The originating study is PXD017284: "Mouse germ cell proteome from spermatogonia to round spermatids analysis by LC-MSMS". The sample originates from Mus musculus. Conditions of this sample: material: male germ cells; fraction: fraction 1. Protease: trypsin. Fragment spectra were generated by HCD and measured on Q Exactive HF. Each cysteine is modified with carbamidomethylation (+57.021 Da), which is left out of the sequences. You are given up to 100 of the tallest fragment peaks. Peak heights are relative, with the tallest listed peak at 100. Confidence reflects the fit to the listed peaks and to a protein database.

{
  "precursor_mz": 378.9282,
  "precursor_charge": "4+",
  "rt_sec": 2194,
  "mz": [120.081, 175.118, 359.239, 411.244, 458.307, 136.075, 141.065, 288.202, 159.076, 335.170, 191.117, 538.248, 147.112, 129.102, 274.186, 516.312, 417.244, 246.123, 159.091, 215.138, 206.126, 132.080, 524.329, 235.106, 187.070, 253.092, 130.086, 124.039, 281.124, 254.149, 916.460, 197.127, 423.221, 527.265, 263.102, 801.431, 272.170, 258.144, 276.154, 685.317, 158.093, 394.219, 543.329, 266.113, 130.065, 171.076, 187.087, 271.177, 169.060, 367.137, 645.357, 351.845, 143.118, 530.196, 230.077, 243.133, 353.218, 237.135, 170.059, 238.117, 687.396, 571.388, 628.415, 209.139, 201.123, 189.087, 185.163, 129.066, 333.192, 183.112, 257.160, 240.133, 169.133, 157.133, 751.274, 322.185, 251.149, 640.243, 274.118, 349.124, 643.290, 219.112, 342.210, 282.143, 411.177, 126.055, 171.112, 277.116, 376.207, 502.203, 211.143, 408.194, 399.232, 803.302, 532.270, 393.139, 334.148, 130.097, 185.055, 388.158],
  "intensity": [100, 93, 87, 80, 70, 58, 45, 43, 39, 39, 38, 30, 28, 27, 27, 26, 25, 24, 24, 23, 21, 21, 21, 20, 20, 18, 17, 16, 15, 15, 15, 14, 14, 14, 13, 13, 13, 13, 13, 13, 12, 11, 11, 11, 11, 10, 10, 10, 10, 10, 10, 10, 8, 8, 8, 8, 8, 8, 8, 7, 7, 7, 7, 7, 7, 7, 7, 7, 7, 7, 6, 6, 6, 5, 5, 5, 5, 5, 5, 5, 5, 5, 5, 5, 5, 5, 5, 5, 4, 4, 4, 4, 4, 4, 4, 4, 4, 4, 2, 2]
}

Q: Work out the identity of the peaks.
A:
y1 175.118
y2 274.186
y3 411.244
y3²⁺ 206.126
y4 524.329
y5 687.396
y6 801.431
y7 916.460
y8²⁺ 527.265
y8³⁺ 351.845
b2 187.070
y1-NH3 158.093
y2-NH3 257.160
y3-NH3 394.219
b2-H2O 169.060
a2 159.076
HDN internal 367.137
DNY internal 393.139
SWH internal 411.177
HDNY internal 530.196
imm(Y) 136.075
imm(W) 159.091

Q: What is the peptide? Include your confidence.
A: GESWHDNYIHVR, very strong

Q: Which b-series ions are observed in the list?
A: b2.